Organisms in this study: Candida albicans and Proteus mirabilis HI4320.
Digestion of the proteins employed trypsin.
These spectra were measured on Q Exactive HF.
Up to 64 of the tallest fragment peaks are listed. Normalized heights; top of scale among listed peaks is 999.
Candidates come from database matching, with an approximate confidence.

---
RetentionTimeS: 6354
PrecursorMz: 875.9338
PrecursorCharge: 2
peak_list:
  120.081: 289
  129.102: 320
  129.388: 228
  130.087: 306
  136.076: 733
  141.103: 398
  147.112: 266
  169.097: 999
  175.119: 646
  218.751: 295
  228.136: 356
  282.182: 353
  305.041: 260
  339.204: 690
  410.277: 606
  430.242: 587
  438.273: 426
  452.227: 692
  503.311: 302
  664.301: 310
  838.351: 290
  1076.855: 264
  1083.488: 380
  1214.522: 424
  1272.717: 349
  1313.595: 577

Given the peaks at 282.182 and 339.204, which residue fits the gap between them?
Taking the difference yields 57.022, in agreement with glycine (G), residue mass 57.021.

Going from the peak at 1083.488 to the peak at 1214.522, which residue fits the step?
gap=131.034; residue=methionine (M); residue mass=131.040

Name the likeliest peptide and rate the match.
PALGVVMAAGGYPDNYR
Assignment confidence: almost certain

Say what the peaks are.
169.097 = b2; 136.076 = imm(Y); 452.227 = y3; 339.204 = b4; 175.119 = y1; 410.277 = a5; 1313.595 = y12; 438.273 = b5; 1214.522 = y11; 141.103 = a2; 1083.488 = y10; 282.182 = b3; 664.301 = y5